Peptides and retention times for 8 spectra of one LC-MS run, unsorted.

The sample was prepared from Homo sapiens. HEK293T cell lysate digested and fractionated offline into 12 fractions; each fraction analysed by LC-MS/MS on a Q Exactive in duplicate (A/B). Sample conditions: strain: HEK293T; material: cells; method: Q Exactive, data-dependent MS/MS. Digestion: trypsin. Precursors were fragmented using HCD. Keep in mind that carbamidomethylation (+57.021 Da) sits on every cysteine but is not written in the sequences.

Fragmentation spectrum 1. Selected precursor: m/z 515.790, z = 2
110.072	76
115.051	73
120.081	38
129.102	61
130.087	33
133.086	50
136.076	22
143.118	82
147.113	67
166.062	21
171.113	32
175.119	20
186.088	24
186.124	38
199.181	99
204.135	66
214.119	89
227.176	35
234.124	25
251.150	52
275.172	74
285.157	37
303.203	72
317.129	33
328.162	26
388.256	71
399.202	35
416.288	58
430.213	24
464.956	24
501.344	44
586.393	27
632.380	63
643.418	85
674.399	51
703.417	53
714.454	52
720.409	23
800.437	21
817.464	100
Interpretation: (carb)-AVNAMILAGK (0.99)
Fragment assignments:
ion	m/z
b1	115.051
y1-18	129.102
y1-17	130.087
y1	147.113
int NA	186.088
a2	186.124
int IL-28	199.181
y2	204.135
b2	214.119
int IL	227.176
y3	275.172
int VNA	285.157
int NAM	317.129
b3	328.162
y4	388.256
b4	399.202
int NAMI	430.213
y5	501.344
y6	632.380
y7	703.417
y8-17	800.437
y8	817.464
RT: 165.8 min

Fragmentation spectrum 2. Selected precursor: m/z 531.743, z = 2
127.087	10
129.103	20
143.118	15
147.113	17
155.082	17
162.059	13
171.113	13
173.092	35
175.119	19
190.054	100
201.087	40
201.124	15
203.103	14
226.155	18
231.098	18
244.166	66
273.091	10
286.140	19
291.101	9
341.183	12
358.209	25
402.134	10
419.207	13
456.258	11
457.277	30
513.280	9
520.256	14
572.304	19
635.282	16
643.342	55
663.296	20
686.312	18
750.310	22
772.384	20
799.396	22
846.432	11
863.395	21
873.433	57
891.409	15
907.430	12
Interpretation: (ac)-M(ox)TEADVNPK (0.99)
Fragment assignments:
ion	m/z
y1-18	129.103
y1	147.113
a1	162.059
int EA-28	173.092
b1	190.054
int EA	201.087
int TE-28	203.103
y2-18	226.155
int TE	231.098
y2	244.166
b2-18	273.091
int ADV	286.140
b2	291.101
y3-17	341.183
y3	358.209
b3-18	402.134
y4	457.277
y5	572.304
y6	643.342
y7	772.384
y8	873.433
RT: 39.9 min

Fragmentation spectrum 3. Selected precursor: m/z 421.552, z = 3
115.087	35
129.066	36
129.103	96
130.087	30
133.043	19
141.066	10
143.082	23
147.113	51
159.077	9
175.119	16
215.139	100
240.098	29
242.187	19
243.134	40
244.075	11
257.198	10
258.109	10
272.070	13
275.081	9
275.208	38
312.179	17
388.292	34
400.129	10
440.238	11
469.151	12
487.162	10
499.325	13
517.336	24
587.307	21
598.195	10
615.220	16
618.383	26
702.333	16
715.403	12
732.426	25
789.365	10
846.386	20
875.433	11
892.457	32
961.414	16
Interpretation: LEQCNTELKK (0.99)
Fragment assignments:
ion	m/z
y1-18	129.103
y1-17	130.087
immonium C(cam)	133.043
y1	147.113
a2	215.139
int EQ-18	240.098
int LK	242.187
b2	243.134
y2-18	257.198
int EQ	258.109
int CN	275.081
y2	275.208
y3	388.292
y4-18	499.325
y4	517.336
y5	618.383
y6-17	715.403
y6	732.426
y7-17	875.433
y7	892.457
RT: 33.0 min

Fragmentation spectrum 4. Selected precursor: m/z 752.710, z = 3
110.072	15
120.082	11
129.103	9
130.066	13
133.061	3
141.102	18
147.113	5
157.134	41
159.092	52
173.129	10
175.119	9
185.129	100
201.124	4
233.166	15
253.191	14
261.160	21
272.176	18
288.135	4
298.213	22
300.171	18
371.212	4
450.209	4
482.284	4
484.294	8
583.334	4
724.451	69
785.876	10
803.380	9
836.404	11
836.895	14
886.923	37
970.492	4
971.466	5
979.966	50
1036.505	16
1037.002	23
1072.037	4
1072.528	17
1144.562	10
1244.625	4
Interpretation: IAIWTTECENREAVTHIGR (0.99)
Fragment assignments:
ion	m/z
immonium H	110.072
a2	157.134
immonium W	159.092
int VT-28	173.129
y1	175.119
b2	185.129
int VT	201.124
int IW-28	272.176
int WT	288.135
b3	298.213
int IW	300.171
int AIW	371.212
y4	482.284
b4	484.294
y5	583.334
y13^2	785.876
y14^2	836.404
y15^2	886.923
y16^2	979.966
y17^2	1036.505
y17^2 iso1	1037.002
RT: 131.4 min

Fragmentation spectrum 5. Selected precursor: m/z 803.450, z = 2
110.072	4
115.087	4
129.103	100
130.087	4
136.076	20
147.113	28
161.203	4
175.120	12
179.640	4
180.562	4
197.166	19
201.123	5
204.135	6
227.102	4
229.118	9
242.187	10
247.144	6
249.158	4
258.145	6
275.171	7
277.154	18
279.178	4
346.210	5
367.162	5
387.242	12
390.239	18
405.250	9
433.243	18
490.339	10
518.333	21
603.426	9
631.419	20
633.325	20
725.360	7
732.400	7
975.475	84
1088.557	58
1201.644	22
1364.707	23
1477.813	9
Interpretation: KLYILGGEVAESAQK (0.99)
Fragment assignments:
ion	m/z
y1-18	129.103
y1-17	130.087
immonium Y	136.076
y1	147.113
int EV-28	201.123
int EV	229.118
b2	242.187
int LY-28	249.158
y2-17	258.145
y2	275.171
int LY	277.154
y3	346.210
b3-18	387.242
int LYI	390.239
b3	405.250
y4	433.243
a4	490.339
b4	518.333
a5	603.426
b5	631.419
y6	633.325
y7	732.400
y10	975.475
y11	1088.557
y12	1201.644
y13	1364.707
y14	1477.813
RT: 123.0 min

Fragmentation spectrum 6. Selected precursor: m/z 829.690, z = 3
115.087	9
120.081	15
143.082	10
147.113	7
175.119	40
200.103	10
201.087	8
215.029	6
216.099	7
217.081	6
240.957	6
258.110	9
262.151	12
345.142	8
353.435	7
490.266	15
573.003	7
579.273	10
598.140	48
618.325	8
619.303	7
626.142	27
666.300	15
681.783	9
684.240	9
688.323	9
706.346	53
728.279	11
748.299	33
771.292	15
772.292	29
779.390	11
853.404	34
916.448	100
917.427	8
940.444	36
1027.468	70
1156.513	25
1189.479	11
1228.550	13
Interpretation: AADSQNSGEGNTGAAESSFSQ(deam)EVSR (0.99)
Fragment assignments:
ion	m/z
a2	115.087
immonium F	120.081
b2	143.082
y1	175.119
int GAA	200.103
int AE	201.087
int SQ	216.099
int ES	217.081
b3	258.110
y2	262.151
b4	345.142
y4	490.266
y5	619.303
y6-18	688.323
y6	706.346
y7	853.404
y8	940.444
y9	1027.468
y10	1156.513
b13	1189.479
RT: 94.8 min

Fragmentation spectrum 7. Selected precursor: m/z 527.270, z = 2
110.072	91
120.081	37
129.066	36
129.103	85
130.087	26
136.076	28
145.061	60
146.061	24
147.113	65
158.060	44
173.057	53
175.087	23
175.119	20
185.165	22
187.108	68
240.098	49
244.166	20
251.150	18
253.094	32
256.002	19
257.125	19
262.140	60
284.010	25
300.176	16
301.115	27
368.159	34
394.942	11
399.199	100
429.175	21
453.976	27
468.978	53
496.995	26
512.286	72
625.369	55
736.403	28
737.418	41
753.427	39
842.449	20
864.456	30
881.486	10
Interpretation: (carb)-EQQLLHDK (0.99)
Fragment assignments:
ion	m/z
immonium H	110.072
y1-18	129.103
y1-17	130.087
a1	145.061
y1	147.113
b1	173.057
int LH	251.150
int HD	253.094
int QQ	257.125
y2	262.140
b2	301.115
y3	399.199
b3	429.175
y4	512.286
y5	625.369
y6-17	736.403
y6	753.427
y7-17	864.456
y7	881.486
RT: 71.7 min

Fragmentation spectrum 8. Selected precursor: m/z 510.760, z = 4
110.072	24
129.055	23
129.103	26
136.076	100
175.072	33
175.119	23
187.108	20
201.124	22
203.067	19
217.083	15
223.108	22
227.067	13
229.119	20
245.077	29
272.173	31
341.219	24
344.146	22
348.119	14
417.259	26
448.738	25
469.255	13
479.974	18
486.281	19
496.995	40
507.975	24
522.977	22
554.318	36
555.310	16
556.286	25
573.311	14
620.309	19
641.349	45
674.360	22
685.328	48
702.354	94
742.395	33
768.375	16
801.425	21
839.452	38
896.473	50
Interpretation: KRSNSEVEDVGPTSHNRK (0.99)
Fragment assignments:
ion	m/z
immonium H	110.072
y1-18	129.103
int EV-28	201.124
int SE	217.083
int ED-18	227.067
int EV	229.119
int ED	245.077
int VED	344.146
y3	417.259
y8^2	448.738
b4-17	469.255
b4	486.281
y4	554.318
b5-17	556.286
b5	573.311
y11^2	620.309
y5	641.349
a6	674.360
b6-17	685.328
b6	702.354
y6	742.395
b7	801.425
y7	839.452
y8	896.473
RT: 28.8 min